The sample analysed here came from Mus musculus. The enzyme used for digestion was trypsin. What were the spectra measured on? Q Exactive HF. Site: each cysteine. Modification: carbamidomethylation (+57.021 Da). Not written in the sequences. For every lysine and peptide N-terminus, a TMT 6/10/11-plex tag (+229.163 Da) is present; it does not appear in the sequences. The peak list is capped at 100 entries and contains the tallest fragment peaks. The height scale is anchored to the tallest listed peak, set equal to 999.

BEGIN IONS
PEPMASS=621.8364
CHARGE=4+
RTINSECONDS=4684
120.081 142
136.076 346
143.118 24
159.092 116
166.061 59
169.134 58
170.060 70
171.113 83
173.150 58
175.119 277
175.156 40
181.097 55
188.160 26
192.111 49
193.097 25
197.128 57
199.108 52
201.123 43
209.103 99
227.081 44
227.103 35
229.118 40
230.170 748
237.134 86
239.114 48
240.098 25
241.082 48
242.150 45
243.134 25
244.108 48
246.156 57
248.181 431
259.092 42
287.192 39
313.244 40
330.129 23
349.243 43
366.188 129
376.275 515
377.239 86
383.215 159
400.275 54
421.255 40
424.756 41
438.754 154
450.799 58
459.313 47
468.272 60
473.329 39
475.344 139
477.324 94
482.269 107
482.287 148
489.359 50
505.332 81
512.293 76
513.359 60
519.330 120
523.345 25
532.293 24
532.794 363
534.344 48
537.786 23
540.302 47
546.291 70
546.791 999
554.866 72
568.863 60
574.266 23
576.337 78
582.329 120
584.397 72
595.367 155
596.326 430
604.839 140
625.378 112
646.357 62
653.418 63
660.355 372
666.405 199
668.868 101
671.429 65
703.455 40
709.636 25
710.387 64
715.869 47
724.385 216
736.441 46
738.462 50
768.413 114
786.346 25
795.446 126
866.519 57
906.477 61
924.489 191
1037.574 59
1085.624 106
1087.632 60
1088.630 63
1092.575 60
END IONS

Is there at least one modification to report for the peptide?
No, none to report.

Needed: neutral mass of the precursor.
The expression (m/z − 1.00728) × 4 evaluates to 2483.316 Da.

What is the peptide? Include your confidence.
KCESEVQQLEEALVHAR
ID confidence: very strong, 99%

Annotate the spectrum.
mz,ion
175.119,y1
192.111,y3++
230.170,cleaved tag
246.156,y2
330.129,int EEA
366.188,y3-NH3
383.215,y3
421.255,int ALVH
438.754,b3++
482.269,b4++
482.287,y4
537.786,b5-H2O++
546.791,b5++
595.367,y5
596.326,b6++
660.355,b7++
666.405,y6
715.869,b8-NH3++
724.385,b8++
795.446,y7
906.477,y8-H2O
924.489,y8
1037.574,y9
1092.575,b5

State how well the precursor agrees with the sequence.
Taking 621.8375 as the calculated m/z, the error equals -1.7 ppm.

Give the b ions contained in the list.
b3, b4, b5, b6, b7 and b8.

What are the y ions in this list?
y1, y2, y3, y4, y5, y6, y7, y8 and y9.

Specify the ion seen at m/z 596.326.
m/z 596.326 is labelled b6++, which refers to the first 6 residues (KCESEV), charge 2+.